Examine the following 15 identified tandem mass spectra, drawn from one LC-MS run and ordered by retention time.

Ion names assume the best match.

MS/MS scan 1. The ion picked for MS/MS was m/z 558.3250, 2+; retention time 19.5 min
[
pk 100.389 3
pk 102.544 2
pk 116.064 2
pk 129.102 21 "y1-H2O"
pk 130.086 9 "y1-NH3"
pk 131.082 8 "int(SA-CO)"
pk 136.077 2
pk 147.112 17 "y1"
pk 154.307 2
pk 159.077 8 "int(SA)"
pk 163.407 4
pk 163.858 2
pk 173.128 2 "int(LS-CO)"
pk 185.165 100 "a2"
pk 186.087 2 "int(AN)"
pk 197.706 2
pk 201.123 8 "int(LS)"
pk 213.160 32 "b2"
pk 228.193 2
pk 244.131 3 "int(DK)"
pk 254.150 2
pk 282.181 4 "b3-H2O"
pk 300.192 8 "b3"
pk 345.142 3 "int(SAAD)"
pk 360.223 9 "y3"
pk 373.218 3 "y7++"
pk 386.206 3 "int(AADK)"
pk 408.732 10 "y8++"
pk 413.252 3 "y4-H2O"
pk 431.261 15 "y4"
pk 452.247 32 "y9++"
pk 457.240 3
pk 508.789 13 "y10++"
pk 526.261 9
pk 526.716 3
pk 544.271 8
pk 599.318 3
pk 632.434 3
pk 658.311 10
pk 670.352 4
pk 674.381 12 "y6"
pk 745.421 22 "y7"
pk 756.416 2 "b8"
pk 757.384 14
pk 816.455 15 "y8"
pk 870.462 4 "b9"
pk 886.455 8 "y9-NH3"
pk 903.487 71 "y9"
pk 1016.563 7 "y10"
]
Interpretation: VLSAADKANVK [almost certain]

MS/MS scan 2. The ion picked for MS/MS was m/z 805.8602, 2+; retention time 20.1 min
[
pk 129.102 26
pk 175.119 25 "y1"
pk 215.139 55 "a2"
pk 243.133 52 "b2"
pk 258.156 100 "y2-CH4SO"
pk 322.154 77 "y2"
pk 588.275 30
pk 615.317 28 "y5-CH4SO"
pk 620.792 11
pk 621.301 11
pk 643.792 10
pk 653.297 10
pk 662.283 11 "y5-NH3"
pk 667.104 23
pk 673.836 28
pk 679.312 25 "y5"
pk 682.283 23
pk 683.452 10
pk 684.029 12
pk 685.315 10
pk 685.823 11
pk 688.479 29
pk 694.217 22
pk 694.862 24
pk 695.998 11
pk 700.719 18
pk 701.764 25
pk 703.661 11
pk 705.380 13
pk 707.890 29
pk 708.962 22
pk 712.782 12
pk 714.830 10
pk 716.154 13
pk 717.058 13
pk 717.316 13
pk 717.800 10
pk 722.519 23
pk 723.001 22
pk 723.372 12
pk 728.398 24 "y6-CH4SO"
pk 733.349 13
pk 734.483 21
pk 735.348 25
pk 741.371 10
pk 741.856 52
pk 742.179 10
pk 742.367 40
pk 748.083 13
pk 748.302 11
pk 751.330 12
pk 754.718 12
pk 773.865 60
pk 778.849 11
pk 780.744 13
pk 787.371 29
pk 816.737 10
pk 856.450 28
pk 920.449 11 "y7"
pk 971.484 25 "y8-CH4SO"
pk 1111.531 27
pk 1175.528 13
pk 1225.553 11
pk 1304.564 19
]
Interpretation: IEEGM(+15.99)DQINKDM(+15.99)R [highly likely]

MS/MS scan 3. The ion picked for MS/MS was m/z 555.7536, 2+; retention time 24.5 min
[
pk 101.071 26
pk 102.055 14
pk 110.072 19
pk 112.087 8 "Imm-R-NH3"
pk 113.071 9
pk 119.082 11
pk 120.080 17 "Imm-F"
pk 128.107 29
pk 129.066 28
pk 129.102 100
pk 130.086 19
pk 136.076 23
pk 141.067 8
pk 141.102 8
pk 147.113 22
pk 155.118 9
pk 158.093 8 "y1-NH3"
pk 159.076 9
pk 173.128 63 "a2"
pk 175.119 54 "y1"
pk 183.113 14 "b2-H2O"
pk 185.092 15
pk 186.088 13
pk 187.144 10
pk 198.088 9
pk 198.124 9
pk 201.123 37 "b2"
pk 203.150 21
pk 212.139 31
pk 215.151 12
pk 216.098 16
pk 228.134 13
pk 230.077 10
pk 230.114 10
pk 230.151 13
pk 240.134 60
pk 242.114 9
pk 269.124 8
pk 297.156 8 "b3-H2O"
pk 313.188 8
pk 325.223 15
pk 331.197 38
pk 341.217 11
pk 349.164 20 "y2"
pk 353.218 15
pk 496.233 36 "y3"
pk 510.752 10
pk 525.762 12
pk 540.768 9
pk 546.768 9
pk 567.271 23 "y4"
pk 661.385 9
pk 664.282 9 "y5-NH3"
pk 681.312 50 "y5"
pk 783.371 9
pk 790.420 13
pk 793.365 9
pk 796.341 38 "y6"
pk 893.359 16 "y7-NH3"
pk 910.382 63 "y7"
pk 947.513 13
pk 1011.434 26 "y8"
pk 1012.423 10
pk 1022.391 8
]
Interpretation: VTNDNAFC[+71.0371]R [highly likely]

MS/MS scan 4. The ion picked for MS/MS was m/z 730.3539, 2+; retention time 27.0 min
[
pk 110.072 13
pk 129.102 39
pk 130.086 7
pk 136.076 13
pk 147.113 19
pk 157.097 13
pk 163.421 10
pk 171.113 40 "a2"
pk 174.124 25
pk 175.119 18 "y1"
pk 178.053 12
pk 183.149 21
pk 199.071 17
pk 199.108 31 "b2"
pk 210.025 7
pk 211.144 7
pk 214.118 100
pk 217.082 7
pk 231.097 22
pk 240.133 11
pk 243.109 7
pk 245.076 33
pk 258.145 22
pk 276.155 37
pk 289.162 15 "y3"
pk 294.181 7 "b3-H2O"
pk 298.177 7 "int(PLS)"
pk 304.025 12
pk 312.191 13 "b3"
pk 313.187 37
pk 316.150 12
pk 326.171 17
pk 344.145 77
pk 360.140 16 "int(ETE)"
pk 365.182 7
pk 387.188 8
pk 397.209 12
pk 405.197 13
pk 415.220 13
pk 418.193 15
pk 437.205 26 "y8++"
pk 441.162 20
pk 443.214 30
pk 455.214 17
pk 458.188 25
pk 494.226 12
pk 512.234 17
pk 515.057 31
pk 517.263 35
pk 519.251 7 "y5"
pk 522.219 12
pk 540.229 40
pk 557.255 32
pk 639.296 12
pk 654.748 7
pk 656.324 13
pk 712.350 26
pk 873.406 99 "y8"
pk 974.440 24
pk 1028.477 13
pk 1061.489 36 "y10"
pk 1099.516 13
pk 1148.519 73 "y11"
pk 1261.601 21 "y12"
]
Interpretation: TPLSSTPQETEGGR [almost certain]

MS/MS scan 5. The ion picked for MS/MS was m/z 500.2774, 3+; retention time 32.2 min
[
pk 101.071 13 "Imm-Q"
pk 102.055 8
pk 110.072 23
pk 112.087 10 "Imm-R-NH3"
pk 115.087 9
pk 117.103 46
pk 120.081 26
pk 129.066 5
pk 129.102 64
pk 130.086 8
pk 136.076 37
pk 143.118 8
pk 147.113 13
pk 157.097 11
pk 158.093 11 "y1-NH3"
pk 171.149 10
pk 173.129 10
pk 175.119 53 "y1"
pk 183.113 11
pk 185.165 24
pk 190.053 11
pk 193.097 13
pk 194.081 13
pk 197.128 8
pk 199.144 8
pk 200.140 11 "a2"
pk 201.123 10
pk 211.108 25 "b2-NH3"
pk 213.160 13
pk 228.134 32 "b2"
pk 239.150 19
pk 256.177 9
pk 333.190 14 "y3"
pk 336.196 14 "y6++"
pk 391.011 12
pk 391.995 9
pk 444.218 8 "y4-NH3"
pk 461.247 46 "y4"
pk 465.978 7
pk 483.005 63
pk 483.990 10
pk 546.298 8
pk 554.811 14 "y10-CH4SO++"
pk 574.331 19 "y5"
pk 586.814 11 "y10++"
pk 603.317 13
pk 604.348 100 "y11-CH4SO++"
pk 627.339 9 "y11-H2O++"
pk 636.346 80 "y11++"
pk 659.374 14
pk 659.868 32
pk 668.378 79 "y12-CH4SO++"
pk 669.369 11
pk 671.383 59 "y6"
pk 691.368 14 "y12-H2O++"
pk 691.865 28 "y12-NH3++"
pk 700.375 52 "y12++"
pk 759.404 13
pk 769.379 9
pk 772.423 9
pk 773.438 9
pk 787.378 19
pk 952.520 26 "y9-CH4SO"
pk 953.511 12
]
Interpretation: VQVRPM(+15.99)TPLQGTR [almost certain]

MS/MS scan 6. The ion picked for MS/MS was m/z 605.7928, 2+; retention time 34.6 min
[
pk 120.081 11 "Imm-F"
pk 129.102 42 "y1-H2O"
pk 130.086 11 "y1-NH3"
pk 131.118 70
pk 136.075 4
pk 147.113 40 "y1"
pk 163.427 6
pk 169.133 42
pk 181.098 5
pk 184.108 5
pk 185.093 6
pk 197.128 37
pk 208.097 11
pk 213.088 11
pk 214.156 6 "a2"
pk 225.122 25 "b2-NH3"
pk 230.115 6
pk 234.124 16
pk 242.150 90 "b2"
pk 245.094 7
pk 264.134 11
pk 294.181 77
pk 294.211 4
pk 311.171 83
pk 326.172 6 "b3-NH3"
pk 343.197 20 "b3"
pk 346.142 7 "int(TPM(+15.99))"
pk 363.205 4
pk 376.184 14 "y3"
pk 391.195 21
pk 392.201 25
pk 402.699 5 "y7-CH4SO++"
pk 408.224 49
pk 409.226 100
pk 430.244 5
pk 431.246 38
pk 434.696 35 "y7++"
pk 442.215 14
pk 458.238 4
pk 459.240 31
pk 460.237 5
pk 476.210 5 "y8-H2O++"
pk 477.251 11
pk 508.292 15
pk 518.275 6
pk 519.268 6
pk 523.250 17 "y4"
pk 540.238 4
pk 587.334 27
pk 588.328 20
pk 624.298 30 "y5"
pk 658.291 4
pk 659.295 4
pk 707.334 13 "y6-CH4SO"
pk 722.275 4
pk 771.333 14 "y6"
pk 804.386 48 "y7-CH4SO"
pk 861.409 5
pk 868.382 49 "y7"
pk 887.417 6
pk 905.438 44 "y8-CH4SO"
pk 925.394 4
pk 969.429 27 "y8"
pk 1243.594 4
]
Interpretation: LQTPM(+15.99)TFNDK [almost certain]

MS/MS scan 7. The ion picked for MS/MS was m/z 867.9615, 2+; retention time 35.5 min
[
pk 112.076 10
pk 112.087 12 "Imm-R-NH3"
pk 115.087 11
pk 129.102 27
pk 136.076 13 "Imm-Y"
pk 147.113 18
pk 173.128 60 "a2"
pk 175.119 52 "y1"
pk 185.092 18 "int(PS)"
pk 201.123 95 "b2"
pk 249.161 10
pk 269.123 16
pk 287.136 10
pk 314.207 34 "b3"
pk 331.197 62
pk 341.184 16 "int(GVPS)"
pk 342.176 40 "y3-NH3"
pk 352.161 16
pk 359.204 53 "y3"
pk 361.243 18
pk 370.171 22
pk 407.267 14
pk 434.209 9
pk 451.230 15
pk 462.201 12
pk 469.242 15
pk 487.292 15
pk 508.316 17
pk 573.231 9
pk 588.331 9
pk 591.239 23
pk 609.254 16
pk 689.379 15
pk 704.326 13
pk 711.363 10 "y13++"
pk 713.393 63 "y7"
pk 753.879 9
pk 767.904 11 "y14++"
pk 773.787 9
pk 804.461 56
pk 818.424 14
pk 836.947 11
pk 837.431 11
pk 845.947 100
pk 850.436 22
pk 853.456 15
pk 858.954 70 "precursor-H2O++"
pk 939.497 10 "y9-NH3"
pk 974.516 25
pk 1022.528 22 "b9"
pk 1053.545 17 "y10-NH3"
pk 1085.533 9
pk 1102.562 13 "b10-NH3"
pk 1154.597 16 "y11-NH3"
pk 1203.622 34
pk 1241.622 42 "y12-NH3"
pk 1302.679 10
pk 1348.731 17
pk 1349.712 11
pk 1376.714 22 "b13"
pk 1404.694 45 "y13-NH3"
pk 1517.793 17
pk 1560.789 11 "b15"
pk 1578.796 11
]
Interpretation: TVIYSTNSRPTGVPSR [highly likely]

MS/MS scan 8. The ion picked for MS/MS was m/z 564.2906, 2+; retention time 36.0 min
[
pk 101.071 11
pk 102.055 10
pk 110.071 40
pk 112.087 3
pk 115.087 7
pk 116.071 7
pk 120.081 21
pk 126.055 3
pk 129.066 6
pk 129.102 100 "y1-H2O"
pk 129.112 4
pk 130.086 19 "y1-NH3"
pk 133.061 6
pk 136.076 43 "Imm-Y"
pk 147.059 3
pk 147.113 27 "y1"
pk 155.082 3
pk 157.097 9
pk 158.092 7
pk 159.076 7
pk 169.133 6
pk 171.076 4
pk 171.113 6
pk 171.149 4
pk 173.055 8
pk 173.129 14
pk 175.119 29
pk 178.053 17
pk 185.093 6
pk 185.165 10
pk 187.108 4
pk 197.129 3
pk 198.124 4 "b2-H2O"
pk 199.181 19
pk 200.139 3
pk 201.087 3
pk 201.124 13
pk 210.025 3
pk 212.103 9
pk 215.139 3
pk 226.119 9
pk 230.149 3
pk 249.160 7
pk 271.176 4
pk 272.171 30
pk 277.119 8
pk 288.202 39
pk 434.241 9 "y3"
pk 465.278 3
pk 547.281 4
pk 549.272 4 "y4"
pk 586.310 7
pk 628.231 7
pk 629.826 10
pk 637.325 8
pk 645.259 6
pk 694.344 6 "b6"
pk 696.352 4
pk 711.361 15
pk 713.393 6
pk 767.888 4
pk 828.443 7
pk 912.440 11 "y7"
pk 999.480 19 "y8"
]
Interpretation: KSSYLDC[+71.0371]IK [highly likely]

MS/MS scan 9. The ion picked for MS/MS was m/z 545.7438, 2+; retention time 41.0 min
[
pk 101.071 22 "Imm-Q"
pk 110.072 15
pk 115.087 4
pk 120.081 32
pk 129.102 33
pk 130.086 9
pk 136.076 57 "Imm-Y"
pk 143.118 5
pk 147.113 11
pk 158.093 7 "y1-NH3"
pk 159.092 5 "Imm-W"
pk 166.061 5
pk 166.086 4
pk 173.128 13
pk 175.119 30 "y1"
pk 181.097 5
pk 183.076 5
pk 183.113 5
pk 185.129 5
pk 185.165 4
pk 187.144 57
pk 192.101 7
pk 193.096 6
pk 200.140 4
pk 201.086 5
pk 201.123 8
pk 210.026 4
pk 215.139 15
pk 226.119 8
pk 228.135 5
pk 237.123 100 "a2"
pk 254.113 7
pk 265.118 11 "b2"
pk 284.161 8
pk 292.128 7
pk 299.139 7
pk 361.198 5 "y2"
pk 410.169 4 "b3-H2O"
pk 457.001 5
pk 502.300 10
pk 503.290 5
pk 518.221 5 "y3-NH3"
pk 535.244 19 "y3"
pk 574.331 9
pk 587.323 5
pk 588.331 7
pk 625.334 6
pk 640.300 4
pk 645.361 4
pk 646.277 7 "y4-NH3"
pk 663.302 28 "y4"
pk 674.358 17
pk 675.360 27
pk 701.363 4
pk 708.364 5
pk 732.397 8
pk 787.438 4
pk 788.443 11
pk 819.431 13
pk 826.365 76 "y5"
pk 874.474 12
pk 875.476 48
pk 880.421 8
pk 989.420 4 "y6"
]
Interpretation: TYYQC[+71.0371]WR [highly likely]

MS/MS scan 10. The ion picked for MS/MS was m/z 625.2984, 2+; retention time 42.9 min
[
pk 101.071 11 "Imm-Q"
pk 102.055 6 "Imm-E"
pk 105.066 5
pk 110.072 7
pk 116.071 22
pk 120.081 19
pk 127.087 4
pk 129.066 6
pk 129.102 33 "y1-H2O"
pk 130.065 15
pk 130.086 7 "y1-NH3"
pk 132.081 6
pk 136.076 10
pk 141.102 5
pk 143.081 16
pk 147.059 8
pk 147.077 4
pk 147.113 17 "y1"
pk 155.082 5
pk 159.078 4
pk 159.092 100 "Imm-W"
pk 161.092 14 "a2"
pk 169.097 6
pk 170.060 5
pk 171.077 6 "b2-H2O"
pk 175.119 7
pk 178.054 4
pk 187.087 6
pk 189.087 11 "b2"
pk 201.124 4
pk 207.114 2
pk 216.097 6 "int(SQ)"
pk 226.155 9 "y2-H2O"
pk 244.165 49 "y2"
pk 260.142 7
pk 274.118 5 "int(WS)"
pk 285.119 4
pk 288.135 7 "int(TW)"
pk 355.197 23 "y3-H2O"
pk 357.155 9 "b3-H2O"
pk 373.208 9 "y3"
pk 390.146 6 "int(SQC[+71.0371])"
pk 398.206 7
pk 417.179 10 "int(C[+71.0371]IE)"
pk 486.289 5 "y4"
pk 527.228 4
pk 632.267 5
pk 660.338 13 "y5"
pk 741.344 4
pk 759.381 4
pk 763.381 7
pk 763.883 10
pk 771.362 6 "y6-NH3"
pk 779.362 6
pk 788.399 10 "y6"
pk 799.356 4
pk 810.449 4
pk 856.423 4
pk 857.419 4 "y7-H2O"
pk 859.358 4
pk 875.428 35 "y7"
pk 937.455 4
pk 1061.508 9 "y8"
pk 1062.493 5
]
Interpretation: STWSQC[+71.0371]IEPK [highly likely]

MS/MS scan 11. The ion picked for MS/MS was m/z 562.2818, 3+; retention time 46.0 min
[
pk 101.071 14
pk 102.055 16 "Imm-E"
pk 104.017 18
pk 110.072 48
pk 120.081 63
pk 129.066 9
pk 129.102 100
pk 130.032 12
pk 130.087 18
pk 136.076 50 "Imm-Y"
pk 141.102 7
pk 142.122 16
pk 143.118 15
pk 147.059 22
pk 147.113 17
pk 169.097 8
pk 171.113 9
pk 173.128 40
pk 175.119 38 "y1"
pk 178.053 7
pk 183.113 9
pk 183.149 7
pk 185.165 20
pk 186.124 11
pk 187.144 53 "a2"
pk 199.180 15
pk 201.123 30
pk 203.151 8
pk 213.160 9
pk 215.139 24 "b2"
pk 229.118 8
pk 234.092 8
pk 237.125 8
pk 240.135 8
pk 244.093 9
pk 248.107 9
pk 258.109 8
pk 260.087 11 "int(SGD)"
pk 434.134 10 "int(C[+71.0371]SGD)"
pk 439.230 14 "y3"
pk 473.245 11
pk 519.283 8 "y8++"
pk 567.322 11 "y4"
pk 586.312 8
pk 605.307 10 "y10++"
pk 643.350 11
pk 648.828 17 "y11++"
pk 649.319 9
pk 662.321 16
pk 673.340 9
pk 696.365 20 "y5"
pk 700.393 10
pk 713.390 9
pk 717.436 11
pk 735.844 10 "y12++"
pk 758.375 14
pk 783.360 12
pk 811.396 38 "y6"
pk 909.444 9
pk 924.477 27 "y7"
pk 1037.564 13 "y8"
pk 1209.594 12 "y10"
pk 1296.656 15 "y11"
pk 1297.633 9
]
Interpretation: ITC[+71.0371]SGDLLDEKYTR [highly likely]

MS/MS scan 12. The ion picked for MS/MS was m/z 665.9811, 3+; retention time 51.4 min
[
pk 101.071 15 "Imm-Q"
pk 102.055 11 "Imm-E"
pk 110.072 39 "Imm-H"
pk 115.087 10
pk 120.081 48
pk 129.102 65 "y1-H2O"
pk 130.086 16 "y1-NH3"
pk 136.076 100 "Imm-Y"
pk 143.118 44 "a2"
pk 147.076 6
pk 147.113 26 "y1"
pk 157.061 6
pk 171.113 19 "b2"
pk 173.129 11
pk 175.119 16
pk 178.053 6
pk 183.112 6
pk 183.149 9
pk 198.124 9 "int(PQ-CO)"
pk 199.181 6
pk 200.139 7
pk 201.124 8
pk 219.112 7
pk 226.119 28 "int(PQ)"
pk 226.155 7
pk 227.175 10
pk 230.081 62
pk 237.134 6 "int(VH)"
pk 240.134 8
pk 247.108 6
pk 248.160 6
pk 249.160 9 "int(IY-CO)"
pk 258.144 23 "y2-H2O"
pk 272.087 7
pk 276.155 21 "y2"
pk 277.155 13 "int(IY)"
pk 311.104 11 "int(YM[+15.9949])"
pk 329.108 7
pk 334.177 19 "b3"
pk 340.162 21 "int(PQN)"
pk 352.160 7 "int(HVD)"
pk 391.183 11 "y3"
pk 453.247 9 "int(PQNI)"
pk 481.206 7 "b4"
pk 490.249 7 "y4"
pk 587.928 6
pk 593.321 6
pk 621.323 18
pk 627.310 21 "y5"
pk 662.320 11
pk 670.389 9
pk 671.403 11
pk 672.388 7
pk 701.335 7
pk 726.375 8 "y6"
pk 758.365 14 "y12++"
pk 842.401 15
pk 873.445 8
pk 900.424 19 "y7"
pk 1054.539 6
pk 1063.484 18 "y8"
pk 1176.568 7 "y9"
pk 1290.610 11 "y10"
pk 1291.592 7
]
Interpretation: AVYM[+15.9949]PQNIYC[+71.0371]VHVDEK [highly likely]

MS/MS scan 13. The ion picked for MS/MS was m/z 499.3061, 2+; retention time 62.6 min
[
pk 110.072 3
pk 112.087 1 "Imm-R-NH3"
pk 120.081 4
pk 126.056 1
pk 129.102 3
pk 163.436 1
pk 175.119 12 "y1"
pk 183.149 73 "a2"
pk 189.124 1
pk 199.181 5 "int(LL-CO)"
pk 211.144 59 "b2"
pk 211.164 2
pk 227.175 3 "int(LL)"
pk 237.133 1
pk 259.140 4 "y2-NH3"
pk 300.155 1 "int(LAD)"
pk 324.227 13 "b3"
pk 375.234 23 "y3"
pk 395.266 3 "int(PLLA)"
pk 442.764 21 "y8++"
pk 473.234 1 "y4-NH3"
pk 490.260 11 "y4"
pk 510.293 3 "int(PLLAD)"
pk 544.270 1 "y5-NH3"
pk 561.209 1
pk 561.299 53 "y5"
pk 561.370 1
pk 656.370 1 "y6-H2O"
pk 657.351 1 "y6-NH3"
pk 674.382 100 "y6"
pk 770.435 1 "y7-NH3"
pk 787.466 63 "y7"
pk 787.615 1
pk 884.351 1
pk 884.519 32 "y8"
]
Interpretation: IPLLADVTR [almost certain]

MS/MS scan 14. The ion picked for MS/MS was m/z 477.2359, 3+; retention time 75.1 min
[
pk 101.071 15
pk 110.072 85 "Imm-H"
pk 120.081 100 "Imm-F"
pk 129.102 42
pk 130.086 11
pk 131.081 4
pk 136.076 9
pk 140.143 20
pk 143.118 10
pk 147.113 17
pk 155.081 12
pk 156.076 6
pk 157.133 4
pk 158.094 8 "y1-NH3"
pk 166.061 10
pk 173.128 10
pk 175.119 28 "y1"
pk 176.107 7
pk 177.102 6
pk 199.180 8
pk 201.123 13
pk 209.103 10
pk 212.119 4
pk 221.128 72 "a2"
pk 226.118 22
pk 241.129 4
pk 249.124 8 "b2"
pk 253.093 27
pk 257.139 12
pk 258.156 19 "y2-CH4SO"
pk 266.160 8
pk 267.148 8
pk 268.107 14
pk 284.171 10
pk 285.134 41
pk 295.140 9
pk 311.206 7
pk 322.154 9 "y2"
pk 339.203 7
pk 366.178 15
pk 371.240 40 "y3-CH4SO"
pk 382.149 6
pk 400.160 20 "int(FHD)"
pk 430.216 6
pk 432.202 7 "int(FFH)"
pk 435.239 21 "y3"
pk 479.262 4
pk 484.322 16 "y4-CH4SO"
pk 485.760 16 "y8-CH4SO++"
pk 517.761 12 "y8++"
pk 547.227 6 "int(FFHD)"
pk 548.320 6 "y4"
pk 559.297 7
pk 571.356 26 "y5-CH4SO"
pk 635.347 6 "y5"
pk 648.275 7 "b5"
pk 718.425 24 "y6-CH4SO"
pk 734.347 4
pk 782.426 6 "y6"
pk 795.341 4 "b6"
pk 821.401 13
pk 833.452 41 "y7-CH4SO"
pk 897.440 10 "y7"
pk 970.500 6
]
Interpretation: TFFHDFSLLM(+15.99)R [almost certain]

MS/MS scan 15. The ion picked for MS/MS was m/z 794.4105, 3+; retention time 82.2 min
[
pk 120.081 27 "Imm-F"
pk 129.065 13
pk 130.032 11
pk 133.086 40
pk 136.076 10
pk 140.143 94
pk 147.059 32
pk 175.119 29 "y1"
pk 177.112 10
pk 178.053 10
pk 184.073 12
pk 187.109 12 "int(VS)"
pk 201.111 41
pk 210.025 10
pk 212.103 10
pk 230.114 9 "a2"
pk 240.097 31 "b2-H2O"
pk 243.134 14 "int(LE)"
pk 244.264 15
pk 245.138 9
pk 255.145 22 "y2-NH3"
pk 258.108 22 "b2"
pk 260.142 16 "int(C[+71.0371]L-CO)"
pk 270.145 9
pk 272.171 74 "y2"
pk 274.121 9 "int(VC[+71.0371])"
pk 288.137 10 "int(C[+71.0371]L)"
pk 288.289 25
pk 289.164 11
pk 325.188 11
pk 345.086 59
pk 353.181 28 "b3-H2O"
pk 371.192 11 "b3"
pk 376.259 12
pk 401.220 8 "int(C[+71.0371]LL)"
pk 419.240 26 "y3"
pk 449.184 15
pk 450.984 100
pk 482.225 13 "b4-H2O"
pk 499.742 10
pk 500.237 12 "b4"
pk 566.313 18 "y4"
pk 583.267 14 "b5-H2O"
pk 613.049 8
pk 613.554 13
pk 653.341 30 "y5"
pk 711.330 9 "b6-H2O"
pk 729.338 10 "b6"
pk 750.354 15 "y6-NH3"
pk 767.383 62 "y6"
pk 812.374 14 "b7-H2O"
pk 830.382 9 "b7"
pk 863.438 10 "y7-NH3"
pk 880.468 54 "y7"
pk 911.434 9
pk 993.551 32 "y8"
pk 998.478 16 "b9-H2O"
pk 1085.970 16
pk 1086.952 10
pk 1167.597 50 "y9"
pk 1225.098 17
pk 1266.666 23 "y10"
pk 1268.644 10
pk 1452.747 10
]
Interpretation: EQLETQTVSVVC[+71.0371]LLNSFFPR [highly likely]

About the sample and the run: The sample was prepared from Sus scrofa domesticus. The sample: strain: primary endometrial cells; material: extracellular vesicles from cell culture medium; medium: DMEM without fetal bovine serum. Cleaved with trypsin. Mass spectrometer: Q Exactive.